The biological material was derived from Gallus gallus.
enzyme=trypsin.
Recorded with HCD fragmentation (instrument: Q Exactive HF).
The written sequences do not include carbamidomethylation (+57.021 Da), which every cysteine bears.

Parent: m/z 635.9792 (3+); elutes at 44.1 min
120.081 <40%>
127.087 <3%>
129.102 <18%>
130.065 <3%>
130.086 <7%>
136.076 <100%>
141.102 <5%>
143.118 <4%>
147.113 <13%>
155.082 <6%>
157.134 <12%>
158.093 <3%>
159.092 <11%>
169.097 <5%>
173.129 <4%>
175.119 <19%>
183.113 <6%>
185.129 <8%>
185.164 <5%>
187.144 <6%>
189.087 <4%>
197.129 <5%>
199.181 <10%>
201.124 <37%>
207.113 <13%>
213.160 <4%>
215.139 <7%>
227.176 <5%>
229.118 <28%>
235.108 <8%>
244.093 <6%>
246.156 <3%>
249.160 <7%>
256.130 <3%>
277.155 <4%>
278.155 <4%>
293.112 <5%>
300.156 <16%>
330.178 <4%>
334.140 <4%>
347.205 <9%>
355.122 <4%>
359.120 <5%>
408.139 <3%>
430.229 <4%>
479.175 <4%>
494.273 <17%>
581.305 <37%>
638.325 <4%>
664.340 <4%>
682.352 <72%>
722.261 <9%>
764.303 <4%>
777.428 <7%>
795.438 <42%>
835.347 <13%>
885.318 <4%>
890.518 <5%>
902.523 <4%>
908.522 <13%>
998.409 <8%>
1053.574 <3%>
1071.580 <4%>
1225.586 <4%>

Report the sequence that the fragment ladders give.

With m/z 635.9792 and charge 3+, the precursor has a neutral mass of 1904.916 Da.

y ions: C-terminus first, starting mass water plus a proton (19.018):
y1 175.119: +156.101 = R
y2 246.156: +71.037 = A
y3 347.205: +101.049 = T
y4 494.273: +147.068 = F
y5 581.305: +87.032 = S
y6 682.352: +101.047 = T
y7 795.438: +113.086 = L/I
y8 908.522: +113.084 = L/I
y9 1071.580: +163.058 = Y
End of the y ladder to MH+: 834.34 = a stretch that the mass alone does not identify

The b ladder begins at 1.007 (a proton) and is read from the N-terminus:
b2 229.118: +228.111 = a gap consistent with D + L/I, or E + V, or M + P
b3 300.156: +71.038 = A
b? 764.303: +464.147 = a stretch that the mass alone does not identify
b? 835.347: +71.044 = A
b? 998.409: +163.062 = Y

Together the steps give [228.111]A[464.147]AYLLTSFTAR, with each open stretch written as its mass. L = Leu or Ile.

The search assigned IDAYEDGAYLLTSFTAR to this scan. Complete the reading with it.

ID accounts for the 228.111 gap (calc. 228.111).
YEDG accounts for the 464.147 gap (calc. 464.154).
The whole peptide comes to 1904.916 Da, against 1904.916 measured.

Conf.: 0.99
Annotated peaks: 175.119 -> y1 +R; 246.156 -> y2 +A; 347.205 -> y3 +T; 494.273 -> y4 +F; 581.305 -> y5 +S; 682.352 -> y6 +T; 795.438 -> y7 +L; 908.522 -> y8 +L; 1071.580 -> y9 +Y; 229.118 -> b2 +ID; 300.156 -> b3 +A; 764.303 -> b7; 835.347 -> b8 +A; 998.409 -> b9 +Y; 158.093 -> y1-NH3; 330.178 -> y3-NH3; 664.340 -> y6-H2O; 777.428 -> y7-H2O; 890.518 -> y8-H2O; 1053.574 -> y9-H2O; 201.124 -> a2; 187.144 -> int(LT-CO); 189.087 -> int(TS); 197.129 -> int(LT-H2O); 199.181 -> int(LL-CO); 207.113 -> int(AY-CO); 215.139 -> int(LT); 227.176 -> int(LL); 235.108 -> int(AY); 244.093 -> int(DGA); 249.160 -> int(YL-CO); 277.155 -> int(YL); 293.112 -> int(YE); 408.139 -> int(YED); 479.175 -> int(DAYE); 120.081 -> immonium F; 136.076 -> immonium Y